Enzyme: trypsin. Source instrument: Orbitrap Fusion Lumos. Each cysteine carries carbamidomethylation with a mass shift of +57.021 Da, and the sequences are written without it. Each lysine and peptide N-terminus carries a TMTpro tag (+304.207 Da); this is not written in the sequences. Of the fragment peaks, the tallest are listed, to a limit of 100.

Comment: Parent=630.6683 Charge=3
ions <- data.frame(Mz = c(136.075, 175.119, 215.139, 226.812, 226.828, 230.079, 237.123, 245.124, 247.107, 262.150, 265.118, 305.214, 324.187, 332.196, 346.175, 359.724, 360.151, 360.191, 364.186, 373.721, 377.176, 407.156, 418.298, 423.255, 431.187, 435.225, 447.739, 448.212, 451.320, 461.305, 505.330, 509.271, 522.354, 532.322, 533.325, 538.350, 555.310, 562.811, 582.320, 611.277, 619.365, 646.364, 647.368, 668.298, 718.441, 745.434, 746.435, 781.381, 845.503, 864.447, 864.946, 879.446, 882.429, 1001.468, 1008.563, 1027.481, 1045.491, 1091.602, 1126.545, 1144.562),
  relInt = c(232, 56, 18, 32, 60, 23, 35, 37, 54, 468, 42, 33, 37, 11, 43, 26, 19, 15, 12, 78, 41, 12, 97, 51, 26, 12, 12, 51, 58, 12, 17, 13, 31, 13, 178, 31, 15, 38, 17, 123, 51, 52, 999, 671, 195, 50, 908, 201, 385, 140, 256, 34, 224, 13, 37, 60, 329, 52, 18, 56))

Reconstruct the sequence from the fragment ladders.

The neutral mass of the precursor (m/z 630.6683, 3+) is 1888.983 Da.

y series, read from the C-terminus, starting from water plus a proton (19.018):
y1 175.119: +156.101 = R
y2 262.150: +87.031 = S
y3 377.176: +115.026 = perhaps D
y4 448.212: +71.036 = A
y5 611.277: +163.065 = Y
y6 668.298: +57.021 = G
y7 781.381: +113.083 = L/I
y8 882.429: +101.048 = T
y9 1045.491: +163.062 = Y
y10 1144.562: +99.071 = V
The gap from the last y ion to the whole peptide (MH+) is 745.43, which corresponds to a gap, not read here

We read the b series from the N-terminus, starting from a proton (1.007):
b1 418.298: +417.291 = L/I with the terminal +304.21
b2 533.325: +115.027 = D
b3 647.368: +114.043 = N
b4 746.435: +99.067 = V
b5 845.503: +99.068 = V
b6 1008.563: +163.060 = Y

What the steps support is LDNVVYTLGYA[gap 115.026]SR; they leave the rest open. Mass does not tell L from I, so L stands for either.

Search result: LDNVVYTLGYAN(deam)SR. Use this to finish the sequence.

N(deam) accounts for the 115.026 gap (calc. 115.027).
Calculated mass 1888.986 Da; observed 1888.983 Da.

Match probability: 0.99
Peak labels: 136.075 is imm. Y | 175.119 is y1 | 215.139 is internal TL | 237.123 is internal YT-CO | 245.124 is y2-NH3 | 247.107 is internal YT-H2O | 262.150 is y2 | 265.118 is internal YT | 305.214 is intact tag | 346.175 is internal VYT-H2O | 360.151 is y3-NH3 | 364.186 is internal VYT | 377.176 is y3 | 407.156 is internal GYAN(deam) | 418.298 is b1 | 431.187 is y4-NH3 | 435.225 is internal YTLG | 448.212 is y4 | 505.330 is a2 | 533.325 is b2 | 611.277 is y5 | 647.368 is b3 | 668.298 is y6 | 718.441 is a4 | 746.435 is b4 | 781.381 is y7 | 845.503 is b5 | 882.429 is y8 | 1008.563 is b6 | 1027.481 is y9-H2O | 1045.491 is y9 | 1091.602 is b7-H2O | 1126.545 is y10-H2O | 1144.562 is y10